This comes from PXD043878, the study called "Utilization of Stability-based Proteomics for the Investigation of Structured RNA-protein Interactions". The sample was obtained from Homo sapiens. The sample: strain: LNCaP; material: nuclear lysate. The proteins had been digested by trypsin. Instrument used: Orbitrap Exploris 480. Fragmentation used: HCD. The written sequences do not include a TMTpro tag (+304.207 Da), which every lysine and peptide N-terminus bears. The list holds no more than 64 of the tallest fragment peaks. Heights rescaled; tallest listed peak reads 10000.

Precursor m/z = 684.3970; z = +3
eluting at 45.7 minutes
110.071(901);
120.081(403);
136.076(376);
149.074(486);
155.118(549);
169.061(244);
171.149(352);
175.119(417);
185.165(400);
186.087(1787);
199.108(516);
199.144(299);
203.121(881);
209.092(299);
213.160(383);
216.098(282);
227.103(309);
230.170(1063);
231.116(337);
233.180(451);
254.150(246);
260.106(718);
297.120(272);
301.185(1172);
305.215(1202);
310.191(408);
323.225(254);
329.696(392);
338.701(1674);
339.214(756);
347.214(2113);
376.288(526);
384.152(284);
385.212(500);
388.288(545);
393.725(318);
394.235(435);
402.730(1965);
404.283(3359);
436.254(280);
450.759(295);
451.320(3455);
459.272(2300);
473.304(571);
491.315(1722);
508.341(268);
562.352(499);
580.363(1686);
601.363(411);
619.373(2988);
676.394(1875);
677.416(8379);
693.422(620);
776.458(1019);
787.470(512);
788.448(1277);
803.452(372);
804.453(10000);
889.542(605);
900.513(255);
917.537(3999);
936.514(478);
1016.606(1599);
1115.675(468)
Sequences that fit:
- VSQGQLVVMQPEK (99%)
Chemical formula: C78[13C]14H157N19[15N]4O26S
Calculated mass: 2050.1742 Da
Precursor error: -2.4 ppm
Intensity explained: 74%
Bond coverage: 11 of 12
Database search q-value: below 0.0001
Species: Homo sapiens
Residues whose order the peaks leave open: M9-Q10
Peak annotations:
804.453  b5
677.416  y3
917.537  b6
451.320  y1
404.283  b1
619.373  b3
676.394  b4
186.087  QG internal
491.315  b2
580.363  y2
1016.606  b7
788.448  y4-NH3
305.215  tag ion
776.458  a5
203.121  VM-CO internal
339.214  y3^2
260.106  MQ internal
889.542  a6
473.304  b2-H2O
376.288  a1
199.108  PE-CO internal
787.470  y4-H2O
562.352  y2-H2O
936.514  y5
1115.675  b8
394.235  y4-H2O^2
601.363  b3-H2O
185.165  LV-CO internal
213.160  LV internal
171.149  VV-CO internal
231.116  VM internal
227.103  PE internal
209.092  PE-H2O internal
199.144  VV internal
216.098  SQ internal
900.513  b6-NH3